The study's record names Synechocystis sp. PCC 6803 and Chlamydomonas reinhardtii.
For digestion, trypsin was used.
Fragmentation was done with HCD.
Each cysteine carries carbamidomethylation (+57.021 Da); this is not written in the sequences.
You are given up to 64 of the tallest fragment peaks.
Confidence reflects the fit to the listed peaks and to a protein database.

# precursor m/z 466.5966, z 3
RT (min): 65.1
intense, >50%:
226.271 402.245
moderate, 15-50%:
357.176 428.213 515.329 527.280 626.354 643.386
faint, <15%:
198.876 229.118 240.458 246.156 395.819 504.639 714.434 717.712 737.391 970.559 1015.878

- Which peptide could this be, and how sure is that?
  VEQAVVEQLGVAR, 0.99

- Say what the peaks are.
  [(229.118, "b(2)"), (246.156, "y(2)"), (357.176, "b(3)"), (402.245, "y(4)"), (428.213, "b(4)"), (515.329, "y(5)"), (527.280, "b(5)"), (626.354, "b(6)"), (643.386, "y(6)"), (970.559, "y(9)")]

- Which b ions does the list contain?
  b2, b3, b4, b5 and b6.